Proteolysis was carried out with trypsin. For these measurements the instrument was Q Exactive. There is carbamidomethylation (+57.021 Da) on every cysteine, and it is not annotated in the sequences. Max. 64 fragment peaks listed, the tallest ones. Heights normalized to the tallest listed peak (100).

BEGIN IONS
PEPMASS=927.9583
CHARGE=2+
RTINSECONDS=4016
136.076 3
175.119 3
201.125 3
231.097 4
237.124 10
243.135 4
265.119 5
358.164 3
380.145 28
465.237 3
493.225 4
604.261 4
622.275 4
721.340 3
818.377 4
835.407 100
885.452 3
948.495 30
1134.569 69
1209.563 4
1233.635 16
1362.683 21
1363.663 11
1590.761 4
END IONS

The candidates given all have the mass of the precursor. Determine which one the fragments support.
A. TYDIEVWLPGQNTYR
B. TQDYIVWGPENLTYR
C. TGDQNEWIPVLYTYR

Best fit: A
Ion types: b and y; matched: 11 for A, 1 for B and 1 for C.

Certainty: 0.99
Labelled peaks: 835.407 y7+, 1134.569 y9+, 948.495 y8+, 380.145 b3+, 1362.683 y11+, 1233.635 y10+, 237.124 a2+, 265.119 b2+, 604.261 b5-H2O+, 622.275 b5+, 818.377 y7-NH3+, 493.225 b4+, 243.135 int. IE, 358.164 int. DIE, 136.076 immonium Y, 721.340 b6+, 465.237 a4+, 175.119 y1+